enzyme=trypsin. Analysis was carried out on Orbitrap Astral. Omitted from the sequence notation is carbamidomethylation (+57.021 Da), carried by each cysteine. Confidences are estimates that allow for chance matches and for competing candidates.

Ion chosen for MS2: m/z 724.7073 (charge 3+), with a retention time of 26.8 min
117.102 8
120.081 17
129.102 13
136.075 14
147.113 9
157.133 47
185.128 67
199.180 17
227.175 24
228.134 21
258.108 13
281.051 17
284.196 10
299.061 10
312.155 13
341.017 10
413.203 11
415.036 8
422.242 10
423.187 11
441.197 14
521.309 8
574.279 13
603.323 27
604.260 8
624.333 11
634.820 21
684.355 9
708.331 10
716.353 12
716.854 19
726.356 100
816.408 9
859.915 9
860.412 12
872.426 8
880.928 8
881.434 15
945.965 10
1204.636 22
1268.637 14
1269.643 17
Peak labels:
m/z 147.113: y1
m/z 422.242: y3
m/z 521.309: y4
m/z 1268.637: y10
m/z 634.820: y10++
m/z 716.353: y11++
m/z 816.408: y13++
m/z 880.928: y14++
m/z 185.128: b2
m/z 284.196: b3
m/z 129.102: y1-H2O
m/z 1204.636: y10-CH4SO
m/z 684.355: y11-CH4SO++
m/z 872.426: y14-NH3++
m/z 157.133: a2
m/z 120.081: imm F
m/z 136.075: imm Y
m/z 716.854: y11++ 13C
m/z 881.434: y14++ 13C
m/z 1269.643: y10 13C
Candidate peptides:
* ALVQESIYPQFM[+15.9949]EVVM[+15.9949]KK [99%]
Elemental formula: C98H158N22O29S2
Theoretical neutral mass: 2171.1006 Da
Backbone bonds with an ion: 9 of 17
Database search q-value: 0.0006
Measured neutral mass: 2171.100 Da
Order not shown by the fragments: A1-L2, S6-I7, P9-V14, M16-K17